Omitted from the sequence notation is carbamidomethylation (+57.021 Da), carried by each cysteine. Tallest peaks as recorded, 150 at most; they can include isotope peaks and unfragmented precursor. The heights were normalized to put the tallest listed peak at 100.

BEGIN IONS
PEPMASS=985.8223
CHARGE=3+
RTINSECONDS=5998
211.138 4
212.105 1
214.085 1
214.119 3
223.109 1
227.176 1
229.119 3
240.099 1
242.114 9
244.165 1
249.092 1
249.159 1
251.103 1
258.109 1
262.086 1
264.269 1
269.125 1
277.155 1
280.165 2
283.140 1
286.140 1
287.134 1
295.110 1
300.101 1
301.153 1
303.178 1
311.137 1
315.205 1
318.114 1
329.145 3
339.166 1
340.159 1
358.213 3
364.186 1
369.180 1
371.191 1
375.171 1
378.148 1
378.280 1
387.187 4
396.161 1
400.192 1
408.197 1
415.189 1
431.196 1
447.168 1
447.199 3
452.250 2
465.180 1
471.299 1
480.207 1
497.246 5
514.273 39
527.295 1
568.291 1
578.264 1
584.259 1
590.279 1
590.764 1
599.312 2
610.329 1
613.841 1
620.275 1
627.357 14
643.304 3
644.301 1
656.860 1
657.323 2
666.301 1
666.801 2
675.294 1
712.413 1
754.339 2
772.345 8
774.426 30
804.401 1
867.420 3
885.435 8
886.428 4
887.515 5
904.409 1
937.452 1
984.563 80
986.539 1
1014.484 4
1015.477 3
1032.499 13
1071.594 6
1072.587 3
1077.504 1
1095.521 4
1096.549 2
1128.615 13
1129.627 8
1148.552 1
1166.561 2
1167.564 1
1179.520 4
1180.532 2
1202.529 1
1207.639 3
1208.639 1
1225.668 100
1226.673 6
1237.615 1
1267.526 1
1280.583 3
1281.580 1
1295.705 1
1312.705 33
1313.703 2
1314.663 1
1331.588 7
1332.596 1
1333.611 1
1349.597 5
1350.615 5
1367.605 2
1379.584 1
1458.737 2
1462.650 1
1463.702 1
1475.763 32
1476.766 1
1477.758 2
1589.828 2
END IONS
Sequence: DLGTQQELFM[Oxidation]TSIYSPGSPIFLPNGAR [high, 99%]
Elemental formula: C132H203N33O42S | Calculated mass: 2954.4484 Da | Explained intensity: 68% | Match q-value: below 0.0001 | Measured neutral mass: 2954.445 Da
Fragment ions:
223.109  YS-CO internal
229.119  b(2)
240.099  QE-H2O internal
242.114  SPG internal
249.092  M[Oxidation]T internal
249.159  IY-CO internal
251.103  YS internal
258.109  QE internal
269.125  PNG internal
277.155  IY internal
286.140  b(3)
287.134  GTQ internal
295.110  FM[Oxidation] internal
303.178  y(3)
329.145  SPGS internal
339.166  PGSP internal
340.159  PNGA internal
358.213  PIF internal
364.186  SIY internal
369.180  b(4)-H2O
371.191  QEL internal
378.148  FM[Oxidation]T-H2O internal
387.187  b(4)
396.161  FM[Oxidation]T internal
400.192  y(4)-NH3
408.197  LFM[Oxidation] internal
452.250  PGSPI internal
471.299  PIFL internal
497.246  y(5)-NH3
514.273  y(5)
527.295  y(10)-H2O(2+)
610.329  y(6)-NH3
627.357  y(6)
643.304  b(6)
656.860  y(13)(2+)
754.339  b(7)-H2O
772.345  b(7)
774.426  y(7)
867.420  b(8)-H2O
885.435  b(8)
887.515  y(8)
1014.484  b(9)-H2O
1032.499  b(9)
1071.594  y(10)
1128.615  y(11)
1129.627  y(11) isotope
1225.668  y(12)
1226.673  y(12) isotope
1280.583  b(11)
1281.580  b(11) isotope
1312.705  y(13)
1313.703  y(13) isotope
1349.597  b(12)-H2O
1367.605  b(12)
1458.737  y(14)-NH3
1475.763  y(14)
1476.766  y(14) isotope

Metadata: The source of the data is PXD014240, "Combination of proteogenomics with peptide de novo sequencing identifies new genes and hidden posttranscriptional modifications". Derived from Sordaria macrospora. Sample conditions: strain: R19027 (wild type); genotype: wild type; genome: PRJNA391581; material: mycelium; time: 7 days; medium: BMM liquid medium; method: trypsin digestion, pH 8. Proteins were cut into peptides with trypsin.